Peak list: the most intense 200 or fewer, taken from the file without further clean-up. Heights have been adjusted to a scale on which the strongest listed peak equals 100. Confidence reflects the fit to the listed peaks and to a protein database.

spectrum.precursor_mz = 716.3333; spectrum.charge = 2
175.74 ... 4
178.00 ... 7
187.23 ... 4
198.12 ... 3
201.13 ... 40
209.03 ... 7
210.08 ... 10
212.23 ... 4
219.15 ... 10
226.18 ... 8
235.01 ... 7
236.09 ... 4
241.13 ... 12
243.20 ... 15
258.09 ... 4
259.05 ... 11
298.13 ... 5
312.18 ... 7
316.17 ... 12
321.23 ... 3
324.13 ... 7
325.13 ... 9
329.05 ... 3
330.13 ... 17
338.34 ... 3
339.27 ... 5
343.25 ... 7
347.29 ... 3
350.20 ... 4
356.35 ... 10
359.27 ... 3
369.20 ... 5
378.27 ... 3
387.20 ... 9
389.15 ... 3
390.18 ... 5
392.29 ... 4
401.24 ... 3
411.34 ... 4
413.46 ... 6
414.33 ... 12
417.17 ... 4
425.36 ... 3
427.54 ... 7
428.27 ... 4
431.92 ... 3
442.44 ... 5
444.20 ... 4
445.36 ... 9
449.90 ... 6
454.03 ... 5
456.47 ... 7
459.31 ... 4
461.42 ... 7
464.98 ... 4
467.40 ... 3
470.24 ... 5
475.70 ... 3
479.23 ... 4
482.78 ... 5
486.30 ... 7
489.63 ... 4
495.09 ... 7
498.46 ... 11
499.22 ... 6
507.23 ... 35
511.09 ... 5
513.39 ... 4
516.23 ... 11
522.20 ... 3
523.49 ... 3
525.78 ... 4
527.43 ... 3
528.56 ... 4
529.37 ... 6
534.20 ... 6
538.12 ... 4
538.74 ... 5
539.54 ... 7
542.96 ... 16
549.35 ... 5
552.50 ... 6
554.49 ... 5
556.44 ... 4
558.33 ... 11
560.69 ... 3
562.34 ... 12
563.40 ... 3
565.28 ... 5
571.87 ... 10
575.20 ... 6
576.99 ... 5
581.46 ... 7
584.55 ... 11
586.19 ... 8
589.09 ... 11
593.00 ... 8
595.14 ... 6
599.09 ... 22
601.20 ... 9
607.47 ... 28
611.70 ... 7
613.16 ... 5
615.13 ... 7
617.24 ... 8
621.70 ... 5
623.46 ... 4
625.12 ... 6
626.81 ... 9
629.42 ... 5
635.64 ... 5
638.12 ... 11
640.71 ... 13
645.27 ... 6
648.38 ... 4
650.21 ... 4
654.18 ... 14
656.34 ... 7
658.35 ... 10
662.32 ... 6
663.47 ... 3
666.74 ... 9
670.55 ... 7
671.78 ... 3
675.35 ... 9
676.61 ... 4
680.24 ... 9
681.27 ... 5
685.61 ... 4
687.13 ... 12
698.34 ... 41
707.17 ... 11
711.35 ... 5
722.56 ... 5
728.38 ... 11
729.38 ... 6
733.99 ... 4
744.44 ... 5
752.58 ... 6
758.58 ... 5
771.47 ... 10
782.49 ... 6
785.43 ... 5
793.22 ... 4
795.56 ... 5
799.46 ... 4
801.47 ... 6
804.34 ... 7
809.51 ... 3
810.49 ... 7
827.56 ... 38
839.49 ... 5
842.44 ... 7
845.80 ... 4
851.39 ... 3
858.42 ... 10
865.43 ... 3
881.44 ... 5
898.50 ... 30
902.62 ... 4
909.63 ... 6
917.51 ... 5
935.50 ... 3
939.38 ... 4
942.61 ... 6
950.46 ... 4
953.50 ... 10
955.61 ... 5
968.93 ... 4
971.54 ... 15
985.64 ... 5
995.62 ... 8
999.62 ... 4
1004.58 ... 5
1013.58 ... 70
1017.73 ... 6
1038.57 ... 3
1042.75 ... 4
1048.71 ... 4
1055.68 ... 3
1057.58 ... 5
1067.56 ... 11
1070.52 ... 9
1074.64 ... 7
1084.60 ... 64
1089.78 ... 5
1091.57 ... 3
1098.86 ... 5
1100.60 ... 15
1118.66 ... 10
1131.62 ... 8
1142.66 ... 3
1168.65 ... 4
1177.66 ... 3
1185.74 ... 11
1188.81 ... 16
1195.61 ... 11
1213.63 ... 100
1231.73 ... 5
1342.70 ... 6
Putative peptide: NKIGGEVEADAEEA 99%
Formula: C58H94N16O26 | Backbone bonds with an ion: 10 of 13 | Order taken from the database: N1-K2, E6-V7
Matched peaks: 219.15 -> y2, 534.20 -> y5, 243.20 -> b2, 356.35 -> b3, 470.24 -> b5, 698.34 -> b7, 827.56 -> b8, 414.33 -> b8++, 898.50 -> b9, 1013.58 -> b10, 507.23 -> b10++, 1084.60 -> b11, 542.96 -> b11++, 1213.63 -> b12, 607.47 -> b12++, 1342.70 -> b13, 201.13 -> y2-H2O, 330.13 -> y3-H2O, 401.24 -> y4-H2O, 516.23 -> y5-H2O, 226.18 -> b2-NH3, 338.34 -> b3-H2O, 339.27 -> b3-NH3, 809.51 -> b8-H2O, 810.49 -> b8-NH3, 1067.56 -> b11-NH3, 1195.61 -> b12-H2O

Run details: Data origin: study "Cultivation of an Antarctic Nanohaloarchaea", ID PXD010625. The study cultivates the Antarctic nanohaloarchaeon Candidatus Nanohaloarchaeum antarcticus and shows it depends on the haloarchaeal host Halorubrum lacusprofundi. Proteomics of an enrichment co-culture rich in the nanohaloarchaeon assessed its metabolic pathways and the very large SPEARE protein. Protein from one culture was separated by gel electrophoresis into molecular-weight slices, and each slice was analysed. Experimental condition: run type: fraction series; organism: Candidatus Nanohaloarchaeum antarcticus with Halorubrum lacusprofundi (enrichment co-culture); material: cells (whole cell protein extract); extract: SDS-PAGE gel slice, in-gel trypsin digest; fraction: gel slice above 315 kDa. The enzyme used for digestion was trypsin. Measurements were performed with Orbitrap Fusion Lumos as the instrument. Fragment masses are of low resolution, good to about 0.5 m/z.